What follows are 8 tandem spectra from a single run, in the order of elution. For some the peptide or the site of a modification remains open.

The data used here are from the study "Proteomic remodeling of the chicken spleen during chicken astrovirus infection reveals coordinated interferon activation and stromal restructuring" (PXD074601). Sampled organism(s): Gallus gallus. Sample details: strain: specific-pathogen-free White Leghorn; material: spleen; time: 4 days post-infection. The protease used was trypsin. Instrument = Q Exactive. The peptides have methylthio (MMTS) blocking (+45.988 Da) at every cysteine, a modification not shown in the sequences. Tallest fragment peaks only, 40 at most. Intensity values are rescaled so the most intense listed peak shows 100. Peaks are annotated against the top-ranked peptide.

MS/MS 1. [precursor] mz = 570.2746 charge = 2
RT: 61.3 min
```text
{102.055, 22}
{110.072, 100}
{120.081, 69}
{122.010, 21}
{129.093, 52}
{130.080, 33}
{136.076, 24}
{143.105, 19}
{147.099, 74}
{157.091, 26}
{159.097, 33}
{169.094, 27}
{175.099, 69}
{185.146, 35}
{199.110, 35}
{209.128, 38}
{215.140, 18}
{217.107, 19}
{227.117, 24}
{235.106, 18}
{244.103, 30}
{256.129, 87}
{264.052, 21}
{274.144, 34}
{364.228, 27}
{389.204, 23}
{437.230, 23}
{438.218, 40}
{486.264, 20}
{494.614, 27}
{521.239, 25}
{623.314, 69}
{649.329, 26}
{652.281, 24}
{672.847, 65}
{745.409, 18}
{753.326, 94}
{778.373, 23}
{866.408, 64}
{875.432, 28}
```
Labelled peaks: 521.239 y4 | 652.281 y5 | 753.326 y6 | 866.408 y7 | 274.144 b3 | 256.129 b3-H2O
Sequences that fit:
  SSVITMDQMK, 0.90
Bonds covered: 4 of 9 | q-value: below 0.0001 | Protein: Programmed cell death protein 4 (PDCD4, Q98TX3)

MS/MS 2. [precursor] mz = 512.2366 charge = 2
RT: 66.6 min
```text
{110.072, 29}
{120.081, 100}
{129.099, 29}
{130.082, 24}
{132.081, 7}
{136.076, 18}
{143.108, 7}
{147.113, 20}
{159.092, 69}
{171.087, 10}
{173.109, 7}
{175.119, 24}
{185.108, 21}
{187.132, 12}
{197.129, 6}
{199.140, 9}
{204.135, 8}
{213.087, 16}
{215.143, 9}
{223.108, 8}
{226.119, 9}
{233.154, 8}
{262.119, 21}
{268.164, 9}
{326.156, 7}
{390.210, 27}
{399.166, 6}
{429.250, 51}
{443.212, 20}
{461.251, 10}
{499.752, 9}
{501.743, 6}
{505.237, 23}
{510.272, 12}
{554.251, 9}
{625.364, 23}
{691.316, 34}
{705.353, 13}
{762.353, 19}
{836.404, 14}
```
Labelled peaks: 175.119 y1 | 390.210 y4 | 505.237 y5 | 691.316 y6 | 762.353 y7 | 262.119 b3 | 120.081 imm. F | 159.092 imm. W
Sequences that fit:
  GGFAWDGSAR, 0.99
Bonds covered: 5 of 9 | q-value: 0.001 | Protein: Lysosomal membrane ascorbate-dependent ferrireductase CYB561A3 (CYB561A3, A0A8V0Z5B1)

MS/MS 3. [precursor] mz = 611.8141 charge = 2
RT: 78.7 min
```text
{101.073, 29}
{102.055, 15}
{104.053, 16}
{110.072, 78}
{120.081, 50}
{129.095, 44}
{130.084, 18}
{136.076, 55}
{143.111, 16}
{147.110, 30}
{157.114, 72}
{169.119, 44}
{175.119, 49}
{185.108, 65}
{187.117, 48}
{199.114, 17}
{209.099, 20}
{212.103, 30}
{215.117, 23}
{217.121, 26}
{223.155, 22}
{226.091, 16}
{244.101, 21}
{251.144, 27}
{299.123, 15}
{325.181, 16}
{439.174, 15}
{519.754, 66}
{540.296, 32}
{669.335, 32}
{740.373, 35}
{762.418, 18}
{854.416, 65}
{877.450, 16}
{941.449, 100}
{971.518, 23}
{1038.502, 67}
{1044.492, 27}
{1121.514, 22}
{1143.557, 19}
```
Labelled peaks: 175.119 y1 | 540.296 y4 | 669.335 y5 | 740.373 y6 | 854.416 y7 | 941.449 y8 | 1038.502 y9 | 519.754 y9^2 | 102.055 imm. E | 120.081 imm. F
Sequences that fit:
  IAPSNAEFAFR, 0.99
Bonds covered: 7 of 10 | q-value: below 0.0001 | Protein: Serpin family A member 1 (SPIA1, A0A8V0Z1E6)

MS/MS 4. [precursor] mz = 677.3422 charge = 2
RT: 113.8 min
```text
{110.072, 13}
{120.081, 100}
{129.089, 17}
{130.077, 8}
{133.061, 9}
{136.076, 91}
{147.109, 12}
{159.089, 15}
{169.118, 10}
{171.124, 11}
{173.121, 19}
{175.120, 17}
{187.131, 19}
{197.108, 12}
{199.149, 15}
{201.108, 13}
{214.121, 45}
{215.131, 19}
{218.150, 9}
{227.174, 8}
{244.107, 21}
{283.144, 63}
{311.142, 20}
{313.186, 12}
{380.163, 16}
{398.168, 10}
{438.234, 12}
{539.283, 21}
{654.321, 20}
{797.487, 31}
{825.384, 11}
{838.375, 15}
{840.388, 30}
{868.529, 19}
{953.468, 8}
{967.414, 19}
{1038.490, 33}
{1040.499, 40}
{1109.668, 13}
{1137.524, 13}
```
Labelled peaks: 825.384 y7
Sequences that fit:
  ITNSLTVLCSEK, 0.60

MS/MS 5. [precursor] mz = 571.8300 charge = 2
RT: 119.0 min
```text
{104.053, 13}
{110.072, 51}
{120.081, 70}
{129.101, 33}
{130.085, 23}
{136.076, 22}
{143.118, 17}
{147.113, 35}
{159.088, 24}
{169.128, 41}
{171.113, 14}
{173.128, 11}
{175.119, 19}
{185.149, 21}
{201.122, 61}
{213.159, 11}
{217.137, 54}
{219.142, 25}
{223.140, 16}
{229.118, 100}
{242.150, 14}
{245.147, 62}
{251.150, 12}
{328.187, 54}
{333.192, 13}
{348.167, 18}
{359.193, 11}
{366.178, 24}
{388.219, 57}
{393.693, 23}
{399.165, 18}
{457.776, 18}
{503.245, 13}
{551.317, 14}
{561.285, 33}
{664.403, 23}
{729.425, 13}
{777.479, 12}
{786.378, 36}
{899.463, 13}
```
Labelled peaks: 147.113 y1 | 551.317 y5 | 664.403 y6 | 457.776 y8^2 | 229.118 b2 | 366.178 b3 | 129.101 y1-H2O | 130.085 y1-NH3 | 348.167 b3-H2O | 201.122 a2 | 110.072 imm. H | 120.081 imm. F
Sequences that fit:
  EVHILGFSIK, 0.99
Bonds covered: 5 of 9 | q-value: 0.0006
Looks chimeric with: IMLPWDPSGK, charge 2, m/z 572.30; its peaks: 388.219 y4 | 503.245 y5 | 786.378 y7 | 899.463 y8

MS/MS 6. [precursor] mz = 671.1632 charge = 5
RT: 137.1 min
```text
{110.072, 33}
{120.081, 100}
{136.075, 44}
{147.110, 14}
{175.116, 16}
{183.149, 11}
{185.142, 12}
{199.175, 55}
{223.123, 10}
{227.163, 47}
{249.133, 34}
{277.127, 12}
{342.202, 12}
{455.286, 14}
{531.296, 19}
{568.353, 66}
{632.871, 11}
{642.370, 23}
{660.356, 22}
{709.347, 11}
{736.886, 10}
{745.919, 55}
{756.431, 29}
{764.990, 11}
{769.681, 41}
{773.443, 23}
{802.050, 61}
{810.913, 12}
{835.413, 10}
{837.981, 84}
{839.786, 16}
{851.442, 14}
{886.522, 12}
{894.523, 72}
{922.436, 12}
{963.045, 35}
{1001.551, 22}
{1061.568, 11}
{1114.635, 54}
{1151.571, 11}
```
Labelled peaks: 175.116 y1 | 568.353 y10^2 | 632.871 y11^2 | 745.919 y13^2 | 837.981 y15^2 | 894.523 y16^2 | 963.045 y17^2 | 642.370 y17^3 | 756.431 y21^3 | 839.786 y23^3 | 835.413 b7 | 922.436 b8 | 455.286 ELLV internal | 110.072 imm. H | 120.081 imm. F | 136.075 imm. Y
Sequences that fit:
  FESRPFASYGTALHLALPEEPRPGELLVVR, 0.90
Bonds covered: 10 of 29 | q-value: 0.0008 | Protein: Aminopeptidase B (RNPEP, A0A8V1A0A4)

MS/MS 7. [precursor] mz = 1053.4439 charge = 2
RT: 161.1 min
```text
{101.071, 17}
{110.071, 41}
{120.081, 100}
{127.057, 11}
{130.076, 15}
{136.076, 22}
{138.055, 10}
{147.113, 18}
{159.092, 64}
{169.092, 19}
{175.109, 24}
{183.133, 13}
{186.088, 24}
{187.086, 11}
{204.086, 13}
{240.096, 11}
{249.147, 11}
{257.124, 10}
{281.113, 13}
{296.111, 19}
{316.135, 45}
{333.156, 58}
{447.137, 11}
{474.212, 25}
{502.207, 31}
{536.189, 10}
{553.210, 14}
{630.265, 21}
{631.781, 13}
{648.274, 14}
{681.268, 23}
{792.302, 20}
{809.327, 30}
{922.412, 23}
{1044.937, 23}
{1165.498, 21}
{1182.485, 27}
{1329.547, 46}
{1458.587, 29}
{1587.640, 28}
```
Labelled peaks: 147.113 y1 | 296.111 y2 | 553.210 y4 | 681.268 y5 | 809.327 y6 | 922.412 y7 | 1182.485 y9 | 1329.547 y10 | 1458.587 y11 | 1587.640 y12 | 186.088 b2 | 333.156 b3 | 648.274 b5 | 536.189 y4-NH3 | 792.302 y6-NH3 | 316.135 b3-NH3 | 502.207 b4-NH3 | 630.265 b5-H2O | 101.071 a1 | 1044.937 precursor-NH3^2 | 257.124 QQ internal | 120.081 imm. F | 159.092 imm. W
Sequences that fit:
  QGFWEEFEMLQQQECK, 0.99
Bonds covered: 12 of 15 | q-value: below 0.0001

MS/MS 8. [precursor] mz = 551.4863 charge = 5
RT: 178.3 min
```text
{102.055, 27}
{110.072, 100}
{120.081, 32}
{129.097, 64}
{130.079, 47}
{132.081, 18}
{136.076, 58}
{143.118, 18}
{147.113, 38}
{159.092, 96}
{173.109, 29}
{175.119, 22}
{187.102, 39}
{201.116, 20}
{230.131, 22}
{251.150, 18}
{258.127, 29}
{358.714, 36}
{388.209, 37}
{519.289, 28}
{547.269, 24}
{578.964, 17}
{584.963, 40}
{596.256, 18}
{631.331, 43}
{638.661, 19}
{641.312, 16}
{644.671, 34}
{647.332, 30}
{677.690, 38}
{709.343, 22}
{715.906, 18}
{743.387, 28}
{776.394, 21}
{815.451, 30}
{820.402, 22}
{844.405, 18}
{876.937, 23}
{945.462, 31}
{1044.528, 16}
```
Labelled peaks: 147.113 y1 | 844.405 y8 | 945.462 y9 | 1044.528 y10 | 820.402 y15^2 | 547.269 y15^3 | 876.937 y16^2 | 584.963 y16^3 | 251.150 b2 | 388.209 b3 | 631.331 b6 | 815.451 b8 | 102.055 imm. E | 110.072 imm. H | 159.092 imm. W
Sequences that fit:
  LHHVSGLAWLDEHTLVTTSHDASVK, 0.90
Bonds covered: 10 of 24 | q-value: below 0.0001 | Protein: WD repeat-containing protein 1 (WDR1, O93277)